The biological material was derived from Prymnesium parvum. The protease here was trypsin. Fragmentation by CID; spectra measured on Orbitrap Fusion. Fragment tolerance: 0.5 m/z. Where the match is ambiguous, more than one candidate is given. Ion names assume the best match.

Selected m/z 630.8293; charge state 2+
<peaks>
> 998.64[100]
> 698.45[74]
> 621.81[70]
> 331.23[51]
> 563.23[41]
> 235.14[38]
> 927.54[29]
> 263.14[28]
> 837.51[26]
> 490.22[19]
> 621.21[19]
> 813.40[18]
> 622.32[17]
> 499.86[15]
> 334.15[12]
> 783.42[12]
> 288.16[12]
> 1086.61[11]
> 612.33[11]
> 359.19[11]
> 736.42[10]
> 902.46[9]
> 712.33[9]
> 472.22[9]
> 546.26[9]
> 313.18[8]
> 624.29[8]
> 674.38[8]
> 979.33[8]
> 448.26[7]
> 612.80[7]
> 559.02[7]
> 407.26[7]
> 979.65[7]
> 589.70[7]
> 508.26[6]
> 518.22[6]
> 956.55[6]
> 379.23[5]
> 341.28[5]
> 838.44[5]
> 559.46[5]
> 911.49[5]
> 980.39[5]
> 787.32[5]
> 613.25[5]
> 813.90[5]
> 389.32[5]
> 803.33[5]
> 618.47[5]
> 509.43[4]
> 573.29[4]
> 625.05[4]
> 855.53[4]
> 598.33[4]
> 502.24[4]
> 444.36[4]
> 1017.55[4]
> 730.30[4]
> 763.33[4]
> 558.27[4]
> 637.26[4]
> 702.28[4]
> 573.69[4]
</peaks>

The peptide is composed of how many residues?
11 residues.

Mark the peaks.
235.14 is a2, 263.14 is b2, 288.16 is y2, 334.15 is b3, 359.19 is y3, 407.26 is y7^2, 448.26 is b4, 472.22 is y4, 499.86 is y9^2, 546.26 is b5-17, 563.23 is b5, 621.81 is parent-18^2, 698.45 is y6, 813.40 is y7, 902.46 is b8, 927.54 is y8, 998.64 is y9, 1086.61 is b10

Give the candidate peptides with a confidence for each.
YVANDPELAIR
ID confidence: high, 99%
Other contenders: none found

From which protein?
Phosphatase PP2A regulatory subunit A/Splicing factor 3B subunit 1-like HEAT repeat domain-containing protein (AB1Y20_001857, A0AB34J9Z8), residues 69 to 79.

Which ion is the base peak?
The signal at m/z 998.64 corresponds to y9, namely the last 9 residues (ANDPELAIR), charge 1+.